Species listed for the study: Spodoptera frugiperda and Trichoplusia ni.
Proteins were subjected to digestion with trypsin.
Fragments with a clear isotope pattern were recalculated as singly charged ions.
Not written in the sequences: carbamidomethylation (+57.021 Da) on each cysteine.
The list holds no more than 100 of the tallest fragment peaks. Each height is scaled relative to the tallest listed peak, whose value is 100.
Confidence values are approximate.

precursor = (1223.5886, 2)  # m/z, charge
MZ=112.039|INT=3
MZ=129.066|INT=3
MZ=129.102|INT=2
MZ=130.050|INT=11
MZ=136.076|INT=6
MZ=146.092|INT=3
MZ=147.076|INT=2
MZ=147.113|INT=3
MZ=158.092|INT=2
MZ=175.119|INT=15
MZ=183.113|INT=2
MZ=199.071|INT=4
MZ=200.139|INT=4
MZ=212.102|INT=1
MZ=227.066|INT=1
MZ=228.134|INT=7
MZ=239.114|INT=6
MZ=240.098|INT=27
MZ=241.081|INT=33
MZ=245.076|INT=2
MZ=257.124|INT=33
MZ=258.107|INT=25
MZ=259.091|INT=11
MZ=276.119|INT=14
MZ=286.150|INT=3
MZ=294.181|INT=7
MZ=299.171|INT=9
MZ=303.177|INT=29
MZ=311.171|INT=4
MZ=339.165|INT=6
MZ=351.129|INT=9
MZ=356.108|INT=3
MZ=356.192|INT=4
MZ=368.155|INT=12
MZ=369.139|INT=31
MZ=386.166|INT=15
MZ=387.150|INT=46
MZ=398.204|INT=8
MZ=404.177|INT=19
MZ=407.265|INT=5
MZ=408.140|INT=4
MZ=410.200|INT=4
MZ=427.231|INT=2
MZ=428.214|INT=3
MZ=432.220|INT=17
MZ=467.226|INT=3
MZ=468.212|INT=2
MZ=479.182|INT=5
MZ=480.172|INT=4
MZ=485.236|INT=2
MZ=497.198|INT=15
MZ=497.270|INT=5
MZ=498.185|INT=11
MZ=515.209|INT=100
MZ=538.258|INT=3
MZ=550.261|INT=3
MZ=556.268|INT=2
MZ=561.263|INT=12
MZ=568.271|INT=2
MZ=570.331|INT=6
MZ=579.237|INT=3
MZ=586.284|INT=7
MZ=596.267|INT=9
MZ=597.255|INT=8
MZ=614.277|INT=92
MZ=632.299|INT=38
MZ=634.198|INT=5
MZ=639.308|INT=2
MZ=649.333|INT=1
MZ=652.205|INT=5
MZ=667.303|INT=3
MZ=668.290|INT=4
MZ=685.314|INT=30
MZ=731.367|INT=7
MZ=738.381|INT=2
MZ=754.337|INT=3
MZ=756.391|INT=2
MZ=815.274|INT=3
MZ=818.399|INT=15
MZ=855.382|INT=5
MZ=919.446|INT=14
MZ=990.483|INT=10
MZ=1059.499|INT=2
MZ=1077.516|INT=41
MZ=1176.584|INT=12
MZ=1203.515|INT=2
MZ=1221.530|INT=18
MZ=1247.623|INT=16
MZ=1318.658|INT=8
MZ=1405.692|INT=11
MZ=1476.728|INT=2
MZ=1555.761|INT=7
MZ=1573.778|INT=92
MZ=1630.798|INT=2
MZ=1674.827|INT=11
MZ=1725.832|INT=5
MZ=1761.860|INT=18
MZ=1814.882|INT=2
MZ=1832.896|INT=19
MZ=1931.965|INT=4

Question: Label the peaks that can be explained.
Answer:
130.05,b1
158.09,y1-NH3
175.12,y1
200.14,internal-QV-CO
228.13,internal-QV
240.10,internal-EQ-H2O
241.08,b2-H2O
257.12,internal-QQ
258.11,internal-EQ
259.09,b2
286.15,y2-NH3
299.17,internal-QVA
303.18,y2
356.19,internal-QQV
368.16,internal-EQQ-H2O
369.14,b3-H2O
386.17,internal-EQQ
387.15,b3
398.20,internal-PASAA
427.23,internal-QQVA
432.22,y3
485.24,internal-EQQV
497.20,b4-H2O
497.27,internal-PASAAV
498.19,b4-NH3
515.21,b4
561.26,y4
586.28,a5
596.27,b5-H2O
597.26,b5-NH3
614.28,b5
632.30,y5
667.30,b6-H2O
668.29,b6-NH3
685.31,b6
731.37,y6
754.34,b7-H2O
818.40,y7
855.38,b8-H2O
919.45,y8
990.48,y9
1059.50,y10-H2O
1077.52,y10
1176.58,y11
1247.62,y12
1318.66,y13
1405.69,y14
1476.73,y15
1555.76,y16-H2O
1573.78,y16
1674.83,y17
1761.86,y18
1814.88,b19
1832.90,y19
1931.97,y20

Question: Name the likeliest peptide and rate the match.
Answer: [+42.0106]-SEQQVASTPASAAVSATSVAEEQR
Certainty: firm

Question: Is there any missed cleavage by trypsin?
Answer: No, none.

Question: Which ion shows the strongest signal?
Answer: At m/z 515.209 the ion is b4, which denotes the first 4 residues (SEQQ), charge 1+.